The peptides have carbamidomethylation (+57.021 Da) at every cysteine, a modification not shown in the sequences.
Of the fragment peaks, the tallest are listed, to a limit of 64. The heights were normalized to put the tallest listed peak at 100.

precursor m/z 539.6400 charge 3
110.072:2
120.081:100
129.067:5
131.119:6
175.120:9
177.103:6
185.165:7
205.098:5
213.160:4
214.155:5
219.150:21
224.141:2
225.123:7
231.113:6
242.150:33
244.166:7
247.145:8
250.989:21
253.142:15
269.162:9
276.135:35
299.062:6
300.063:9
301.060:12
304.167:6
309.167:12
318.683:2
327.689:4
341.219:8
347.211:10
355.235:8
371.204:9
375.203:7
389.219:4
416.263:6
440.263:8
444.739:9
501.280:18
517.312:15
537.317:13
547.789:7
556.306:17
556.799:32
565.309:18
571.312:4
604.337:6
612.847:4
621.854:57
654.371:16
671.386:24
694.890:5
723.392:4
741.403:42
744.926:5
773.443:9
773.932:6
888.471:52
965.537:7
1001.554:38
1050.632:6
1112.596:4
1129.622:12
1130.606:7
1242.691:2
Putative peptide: AGFVLQLFSHTQLR
P(correct): 90%
Formula: C75H117N21O19
Calculated monoisotopic mass: 1615.8835 Da
Explained intensity: 78%
Order taken from the database: A1-G2, Q12-L13
Peak assignments:
175.120 y1
416.263 y3
517.312 y4
654.371 y5
327.689 y5^2
741.403 y6
371.204 y6^2
888.471 y7
444.739 y7^2
1001.554 y8
501.280 y8^2
1129.622 y9
565.309 y9^2
1242.691 y10
621.854 y10^2
671.386 y11^2
744.926 y12^2
129.067 b2
276.135 b3
375.203 b4
318.683 y5-H2O^2
723.392 y6-H2O
1112.596 y9-NH3
556.306 y9-H2O^2
556.799 y9-NH3^2
612.847 y10-H2O^2
347.211 a4
177.103 int GF-CO
185.165 int VL-CO
205.098 int GF
213.160 int VL
214.155 int LQ-CO
219.150 int FV-CO
242.150 int LQ
247.145 int FV
304.167 int GFV
341.219 int VLQ
355.235 int LQL
389.219 int QLF
110.072 immonium H
120.081 immonium F

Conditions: The sample originates from Homo sapiens. Dissociation method: HCD.